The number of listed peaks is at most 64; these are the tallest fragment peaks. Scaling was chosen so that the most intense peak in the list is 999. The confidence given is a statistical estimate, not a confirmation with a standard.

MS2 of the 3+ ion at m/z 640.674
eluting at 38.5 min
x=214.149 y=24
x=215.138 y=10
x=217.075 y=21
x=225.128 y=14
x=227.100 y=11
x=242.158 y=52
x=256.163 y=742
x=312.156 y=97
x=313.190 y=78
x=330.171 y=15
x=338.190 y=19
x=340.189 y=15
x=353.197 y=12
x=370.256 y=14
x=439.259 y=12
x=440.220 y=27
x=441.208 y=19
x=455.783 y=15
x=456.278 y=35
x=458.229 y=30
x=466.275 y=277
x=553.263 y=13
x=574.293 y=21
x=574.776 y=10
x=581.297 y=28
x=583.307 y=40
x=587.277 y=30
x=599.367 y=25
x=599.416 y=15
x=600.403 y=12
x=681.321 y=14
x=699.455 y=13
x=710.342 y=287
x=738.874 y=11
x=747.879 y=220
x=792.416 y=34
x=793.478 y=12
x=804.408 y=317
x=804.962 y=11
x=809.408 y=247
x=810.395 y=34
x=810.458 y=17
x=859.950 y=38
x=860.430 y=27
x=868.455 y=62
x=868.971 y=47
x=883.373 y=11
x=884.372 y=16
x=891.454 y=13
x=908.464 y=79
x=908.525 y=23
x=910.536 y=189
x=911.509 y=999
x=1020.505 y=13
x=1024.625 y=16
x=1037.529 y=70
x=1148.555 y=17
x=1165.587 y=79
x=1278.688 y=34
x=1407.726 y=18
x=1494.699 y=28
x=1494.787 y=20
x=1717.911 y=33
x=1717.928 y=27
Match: ALQISEIQEVVEDYRK, probability 0.99
Share of listed intensity explained: 47%
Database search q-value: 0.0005
Annotated peaks:
225.128 y3-NH3^2+
312.156 int. ISE-H2O
313.190 b3
330.171 int. ISE
458.229 int. QISE
466.275 y3
574.293 y9-H2O^2+
574.776 y9-NH3^2+
581.297 y4
583.307 y9^2+
710.342 y5
738.874 y12-H2O^2+
747.879 y12^2+
792.416 y6-NH3
804.408 y13^2+
809.408 y6
859.950 y14-NH3^2+
868.455 y14^2+
868.971 y14^2+ iso1
891.454 y7-NH3
908.464 y7
1020.505 y8-NH3
1037.529 y8
1148.555 y9-NH3
1165.587 y9
1278.688 y10
1407.726 y11
1494.787 y12
1717.911 y14-H2O

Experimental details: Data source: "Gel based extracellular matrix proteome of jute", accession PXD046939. Organism(s): Corchorus olitorius. Sample details: strain: O-4; material: seedling. The sample was digested using trypsin. Acquisition instrument: TripleTOF 6600.